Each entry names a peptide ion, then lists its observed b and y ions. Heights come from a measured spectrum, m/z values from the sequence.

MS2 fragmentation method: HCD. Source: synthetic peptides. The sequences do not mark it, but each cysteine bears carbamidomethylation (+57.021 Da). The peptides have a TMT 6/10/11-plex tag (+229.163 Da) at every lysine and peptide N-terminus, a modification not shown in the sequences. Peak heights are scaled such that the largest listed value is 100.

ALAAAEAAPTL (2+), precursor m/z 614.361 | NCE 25
233.150  7 <y2>
330.202  91 <y3>
401.239  6 <y4>
485.328  2 <b3>
556.366  4 <b4>
627.403  6 <b5>
756.445  12 <b6>
827.482  26 <b7>
898.520  100 <b8>

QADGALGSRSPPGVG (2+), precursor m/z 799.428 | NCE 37
329.182  22 <y4>
358.229  64 <b1>
426.235  88 <y5>
429.266  19 <b2>
543.299  46 <b9++>
544.293  100 <b3>
586.815  32 <b10++>
601.314  11 <b4>
672.351  36 <b5>
712.378  22 <b13++>
761.912  23 <b14++>
813.421  18 <y9>
842.457  10 <b7>
926.505  15 <y10>
929.489  11 <b8>
1054.564  95 <y12>
1169.591  18 <y13>
1240.628  34 <y14>

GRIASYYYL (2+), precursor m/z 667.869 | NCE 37
132.102  10 <y1>
287.192  1 <b1>
295.165  46 <y2>
314.211  4 <b4++>
357.727  19 <b5++>
439.258  68 <b6++>
443.293  6 <b2>
458.229  1 <y3>
520.790  100 <b7++>
556.377  1 <b3>
602.322  41 <b8++>
627.414  3 <b4>
714.446  10 <b5>
877.509  33 <b6>
1040.573  30 <b7>
1203.636  3 <b8>

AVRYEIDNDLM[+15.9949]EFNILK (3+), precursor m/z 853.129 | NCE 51
278.692  27 <b3++>
301.207  80 <b1>
360.224  3 <b4++>
376.276  100 <y1>
400.276  51 <b2>
424.745  40 <b5++>
481.287  5 <b6++>
489.360  66 <y2>
538.801  75 <b7++>
556.377  14 <b3>
595.822  20 <b8++>
602.444  12 <y3>
653.335  86 <b9++>
709.878  4 <b10++>
716.487  6 <y4>
719.440  4 <b4>
848.483  19 <b5>
863.555  2 <y5>
961.567  3 <b6>
1076.594  27 <b7>
1079.556  4 <y15++>
1190.637  4 <b8>
1305.664  17 <b9>

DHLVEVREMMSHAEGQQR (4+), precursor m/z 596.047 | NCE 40
175.119  100 <y1>
241.632  7 <b2++>
298.174  10 <b3++>
303.178  8 <y2>
345.197  75 <b1>
347.708  5 <b4++>
403.226  4 <b8+++>
412.229  12 <b5++>
413.202  8 <y7++>
431.236  4 <y3>
461.763  2 <b6++>
482.256  52 <b2>
488.258  62 <y4>
520.245  4 <y13+++>
539.814  8 <b7++>
595.340  28 <b3>
604.335  18 <b8++>
617.300  52 <y5>
669.856  22 <b9++>
688.337  73 <y6>
694.409  10 <b4>
735.376  28 <b10++>
778.892  33 <b11++>
823.451  15 <b5>
825.396  7 <y7>
912.428  5 <y8>

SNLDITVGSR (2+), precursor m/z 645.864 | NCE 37
175.119  40 <y1>
262.151  3 <y2>
317.202  15 <b1>
319.172  8 <y3>
418.241  7 <y4>
431.245  14 <b2>
519.289  8 <y5>
544.329  12 <b3>
632.373  72 <y6>
659.356  100 <b4>
747.400  11 <y7>
772.440  23 <b5>
860.484  8 <y8>
873.488  24 <b6>
972.556  6 <b7>
974.527  10 <y9>
1029.578  6 <b8>

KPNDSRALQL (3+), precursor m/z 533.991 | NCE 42
132.102  12 <y1>
260.160  8 <y2>
294.218  57 <b1++>
342.744  2 <b2++>
399.766  11 <b3++>
457.279  100 <b4++>
500.795  15 <b5++>
578.846  6 <b6++>
587.428  15 <b1>
600.383  5 <y5>
614.364  2 <b7++>
670.906  4 <b8++>
687.415  67 <y6>
734.935  1 <b9++>
802.442  5 <y7>
913.551  2 <b4>
916.485  5 <y8>
1000.583  1 <b5>
1013.537  47 <y9>

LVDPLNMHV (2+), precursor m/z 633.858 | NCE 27
255.145  52 <y2>
343.254  5 <b1>
386.186  12 <y3>
442.323  4 <b2>
500.229  8 <y4>
557.350  100 <b3>
575.318  73 <b8++>
654.402  4 <b4>
710.365  61 <y6>
767.486  10 <b5>
825.392  1 <y7>
881.529  28 <b6>
1012.570  51 <b7>

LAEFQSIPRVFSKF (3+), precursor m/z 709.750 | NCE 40
343.254  62 <b1>
414.291  39 <b2>
523.344  12 <y2>
543.334  100 <b3>
555.337  20 <y7++>
610.376  27 <y3>
690.402  52 <b4>
719.424  7 <y10++>
757.445  29 <y4>
759.438  7 <b11++>
792.959  20 <y11++>
818.461  43 <b5>
856.513  30 <y5>
857.480  21 <y12++>
892.998  43 <y13++>
905.493  61 <b6>
1018.577  12 <b7>
1109.667  14 <y7>
1309.783  9 <y9>

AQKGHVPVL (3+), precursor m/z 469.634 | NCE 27
231.170  2 <y2>
328.223  30 <y3>
422.276  2 <b4++>
427.292  2 <y4>
490.806  53 <b5++>
540.340  100 <b6++>
638.401  1 <b8++>